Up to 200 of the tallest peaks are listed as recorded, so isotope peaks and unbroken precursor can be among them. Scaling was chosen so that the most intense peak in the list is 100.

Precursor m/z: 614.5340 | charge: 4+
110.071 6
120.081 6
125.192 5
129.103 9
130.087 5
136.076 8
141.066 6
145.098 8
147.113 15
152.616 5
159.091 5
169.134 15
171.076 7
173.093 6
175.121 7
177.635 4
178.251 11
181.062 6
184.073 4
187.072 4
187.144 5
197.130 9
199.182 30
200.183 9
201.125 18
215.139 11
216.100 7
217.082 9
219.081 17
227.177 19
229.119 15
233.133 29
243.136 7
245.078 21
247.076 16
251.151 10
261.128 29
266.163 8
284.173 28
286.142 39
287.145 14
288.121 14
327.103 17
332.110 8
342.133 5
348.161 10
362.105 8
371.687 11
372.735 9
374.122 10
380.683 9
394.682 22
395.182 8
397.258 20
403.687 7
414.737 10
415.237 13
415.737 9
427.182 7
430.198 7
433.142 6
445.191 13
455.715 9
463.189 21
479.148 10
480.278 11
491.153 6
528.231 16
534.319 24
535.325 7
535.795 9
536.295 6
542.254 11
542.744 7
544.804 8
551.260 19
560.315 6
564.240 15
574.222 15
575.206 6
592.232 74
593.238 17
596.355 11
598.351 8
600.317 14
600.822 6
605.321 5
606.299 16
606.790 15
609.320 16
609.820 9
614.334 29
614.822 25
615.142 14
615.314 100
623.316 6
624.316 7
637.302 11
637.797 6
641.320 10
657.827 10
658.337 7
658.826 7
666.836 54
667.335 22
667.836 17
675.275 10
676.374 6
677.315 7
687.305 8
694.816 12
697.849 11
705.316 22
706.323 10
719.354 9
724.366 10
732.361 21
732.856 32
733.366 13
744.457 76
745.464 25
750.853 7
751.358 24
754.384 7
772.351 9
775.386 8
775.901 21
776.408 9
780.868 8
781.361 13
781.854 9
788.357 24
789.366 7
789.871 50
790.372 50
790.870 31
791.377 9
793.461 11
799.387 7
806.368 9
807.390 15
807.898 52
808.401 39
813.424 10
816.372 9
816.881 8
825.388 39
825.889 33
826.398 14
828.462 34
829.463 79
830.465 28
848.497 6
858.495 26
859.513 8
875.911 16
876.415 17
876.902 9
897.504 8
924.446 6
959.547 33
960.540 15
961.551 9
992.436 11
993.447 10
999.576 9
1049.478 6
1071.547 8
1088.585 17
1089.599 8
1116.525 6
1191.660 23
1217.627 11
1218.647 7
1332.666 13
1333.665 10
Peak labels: 147.11 = y1 +K, 284.17 = y2 +H, 397.26 = y3 +L, 534.32 = y4 +H, 744.46 = y6 +PL, 372.74 = y6^2+, 858.50 = y7 +N, 959.55 = y8 +T, 480.28 = y8^2+, 1088.59 = y9 +E, 544.80 = y9^2+, 1217.63 = y10 +E, 609.32 = y10^2+, 1332.67 = y11 +D, 666.84 = y11^2+, 732.36 = y12^2+ +M, 789.87 = y13^2+ +D, 825.39 = y14^2+ +A, 875.91 = y15^2+ +T, 261.13 = b2 +M(ox)L, 348.16 = b3 +S, 463.19 = b4 +D, 592.23 = b5 +E, 705.32 = b6 +L, 806.37 = b7 +T, 992.44 = b9 +AD, 129.10 = y1-H2O, 130.09 = y1-NH3, 266.16 = y2-H2O, 535.80 = y9-H2O^2+, 600.32 = y10-H2O^2+, 657.83 = y11-H2O^2+, 780.87 = y13-H2O^2+, 781.36 = y13-NH3^2+, 197.13 = b2-CH4SO, 528.23 = b5-CH4SO, 574.22 = b5-H2O, 641.32 = b6-CH4SO, 687.31 = b6-H2O, 788.36 = b7-H2O, 233.13 = a2, 564.24 = a5, 145.10 = int. TA-CO, 173.09 = int. TA, 187.07 = int. AD, 187.14 = int. LT-CO, 201.13 = int. LS, 215.14 = int. LT, 216.10 = int. TN, 217.08 = int. DE-CO, 219.08 = int. DM-CO, 243.14 = int. EL, 245.08 = int. DE, 247.08 = int. DM, 251.15 = int. LH, 288.12 = int. TAD, 332.11 = int. SDE, 362.11 = int. DMD, 374.12 = int. DEE, 433.14 = int. ADMD, 598.35 = int. PLHLH, 110.07 = immonium H, 535.33 = y4 isotope, 536.30 = y9-H2O^2+ isotope, 593.24 = b5 isotope, 600.82 = y10-H2O^2+ isotope, 609.82 = y10^2+ isotope, 667.34 = y11^2+ isotope, 667.84 = y11^2+ 2nd isotope, 706.32 = b6 isotope, 732.86 = y12^2+ isotope, 745.46 = y6 isotope, 789.37 = b7-H2O isotope, 790.37 = y13^2+ isotope, 790.87 = y13^2+ 2nd isotope, 791.38 = y13^2+ 3rd isotope, 825.89 = y14^2+ isotope, 826.40 = y14^2+ 2nd isotope, 876.42 = y15^2+ isotope, 993.45 = b9 isotope, 1333.67 = y11 isotope
Match: M(ox)LSDELTADMDEETNPLHLHK
Chance of being right: 0.99
PTMs: oxidation on M1; Formula: C102H163N27O39S2; Mass error: +1.1 ppm; Matched intensity: 52%; Bond coverage: 18 of 20; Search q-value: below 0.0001; Species: Caenorhabditis elegans; Observed mass: 2454.107 Da

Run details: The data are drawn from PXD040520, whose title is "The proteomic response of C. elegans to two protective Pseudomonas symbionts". The sample originates from Caenorhabditis elegans. Experimental condition: material: whole body; genotype: wild type; treatment: Pseudomonas lurida MYb11; time: 12 h post L4 (young adult); medium: peptone-free medium plates. The protease used was trypsin. Instrument: Orbitrap Fusion Lumos; fragmentation: HCD.